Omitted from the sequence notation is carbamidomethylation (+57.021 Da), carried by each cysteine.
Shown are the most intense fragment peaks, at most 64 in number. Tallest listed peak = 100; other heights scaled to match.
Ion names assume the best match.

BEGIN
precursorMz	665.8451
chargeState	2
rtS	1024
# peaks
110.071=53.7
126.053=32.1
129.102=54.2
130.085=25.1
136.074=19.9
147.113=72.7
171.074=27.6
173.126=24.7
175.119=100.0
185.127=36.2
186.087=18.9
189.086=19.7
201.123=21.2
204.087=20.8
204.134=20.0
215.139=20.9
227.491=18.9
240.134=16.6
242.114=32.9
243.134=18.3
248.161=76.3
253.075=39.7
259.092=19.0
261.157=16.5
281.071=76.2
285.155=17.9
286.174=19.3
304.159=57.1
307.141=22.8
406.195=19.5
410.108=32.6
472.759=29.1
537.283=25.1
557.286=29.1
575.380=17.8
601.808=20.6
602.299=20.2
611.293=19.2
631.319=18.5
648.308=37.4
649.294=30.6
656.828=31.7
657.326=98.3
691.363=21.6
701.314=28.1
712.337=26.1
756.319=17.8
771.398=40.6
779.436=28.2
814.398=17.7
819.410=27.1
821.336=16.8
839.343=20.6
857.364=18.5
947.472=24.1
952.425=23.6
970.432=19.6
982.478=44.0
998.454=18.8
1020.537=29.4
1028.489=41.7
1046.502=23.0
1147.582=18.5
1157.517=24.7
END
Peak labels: 147.113 is y1 +K, 248.161 is y2 +T, 575.380 is y5 +TLI, 756.319 is b7, 857.364 is b8 +T, 129.102 is y1-18, 130.085 is y1-17, 189.086 is a2, 657.326 is precursor-17^2, 110.071 is Imm-H
Proposed sequence: ESSTDHVTLITK
Match confidence: 90%
Runners-up: none found
Modifications: none
Formula: C56H95N15O22
Precursor error: -1.5 ppm
Matched intensity: 23%
Bonds covered: 4 of 11
From protein: Serum amyloid P-component (APCS, Q3T004)
Position in protein: 33-44
Protein's organism: Bos taurus
Residues whose order the peaks leave open: E1-V7

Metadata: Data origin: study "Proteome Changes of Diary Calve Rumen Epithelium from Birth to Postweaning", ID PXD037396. The origin of the sample is Bos taurus. Conditions of this sample: strain: Holstein; material: rumen epithelium. Protease: trypsin. Instrument: Q Exactive HF; fragmentation: HCD.